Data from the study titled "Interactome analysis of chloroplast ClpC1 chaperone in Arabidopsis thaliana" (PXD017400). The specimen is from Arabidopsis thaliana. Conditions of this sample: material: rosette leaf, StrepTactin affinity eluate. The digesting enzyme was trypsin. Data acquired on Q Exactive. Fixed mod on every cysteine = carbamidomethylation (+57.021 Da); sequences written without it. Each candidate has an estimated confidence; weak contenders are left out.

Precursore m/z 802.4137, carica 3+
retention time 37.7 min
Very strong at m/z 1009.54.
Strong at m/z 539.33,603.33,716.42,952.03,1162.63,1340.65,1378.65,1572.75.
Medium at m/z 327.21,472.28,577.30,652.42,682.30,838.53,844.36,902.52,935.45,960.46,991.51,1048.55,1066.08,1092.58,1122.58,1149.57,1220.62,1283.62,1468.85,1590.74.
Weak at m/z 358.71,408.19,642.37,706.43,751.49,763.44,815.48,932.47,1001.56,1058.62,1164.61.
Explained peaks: 603.33: y5 | 716.42: y6 | 358.71: y6^2+ | 815.48: y7 | 902.52: y8 | 1122.58: y10 | 991.51: b9 | 1283.62: b11 | 1340.65: b12 | 1590.74: b14 | 539.33: y5-CH4SO | 652.42: y6-CH4SO | 751.49: y7-CH4SO | 1048.55: y9-NH3 | 1572.75: b14-H2O
Candidate sequences: {"VNLIGEHIDYEGYSVLPM(+15.99)AIR": "very likely, 90%"}
Modifications: oxidation on M18; Formula: C108H169N27O33S; Calculated monoisotopic mass: 2404.2097 Da; Error: +4.0 ppm; Explained intensity: 42%; Backbone bonds with an ion: 7 of 20; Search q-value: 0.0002; Precursor neutral mass: 2404.219 Da; Residues whose order the peaks leave open: V1-D9, Y10-E11, P17-R21